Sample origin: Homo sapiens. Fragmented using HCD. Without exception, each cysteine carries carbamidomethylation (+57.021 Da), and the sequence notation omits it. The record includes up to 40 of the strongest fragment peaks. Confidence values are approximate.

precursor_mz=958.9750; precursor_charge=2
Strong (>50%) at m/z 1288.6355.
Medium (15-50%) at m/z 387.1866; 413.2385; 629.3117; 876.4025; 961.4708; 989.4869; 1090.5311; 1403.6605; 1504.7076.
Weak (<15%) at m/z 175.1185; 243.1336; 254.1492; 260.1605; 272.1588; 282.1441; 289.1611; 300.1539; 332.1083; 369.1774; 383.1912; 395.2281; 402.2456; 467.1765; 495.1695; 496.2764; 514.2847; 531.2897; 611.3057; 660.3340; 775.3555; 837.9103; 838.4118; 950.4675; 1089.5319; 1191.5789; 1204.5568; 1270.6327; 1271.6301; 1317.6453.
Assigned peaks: y11+ = 1288.6355; b3+ = 413.2385; y12+ = 1403.6605; y13+ = 1504.7076; y7+ = 876.4025; b5+ = 629.3117; y9+ = 1090.5311; y8+ = 989.4869; y5+ = 660.3340; y2+ = 289.1611; y1+ = 175.1185; PTT-H2O internal = 282.1441; y6+ = 775.3555; PTT internal = 300.1539; b4+ = 514.2847; b4-H2O+ = 496.2764; y10+ = 1191.5789; b3-H2O+ = 395.2281; y11-H2O+ iso1 = 1271.6301; y3+ = 402.2456; y4+ = 531.2897; EI internal = 243.1336; b5-H2O+ = 611.3057; y11-H2O+ = 1270.6327; precursor-NH3++ = 950.4675
Best match: (ac)-IEKTDPTTLTDEEINR, 95%
Elemental formula: C80H133N21O33; Monoisotopic mass: 1915.9375 Da; Matched intensity: 73%; Stretches of unproven order: I1-K3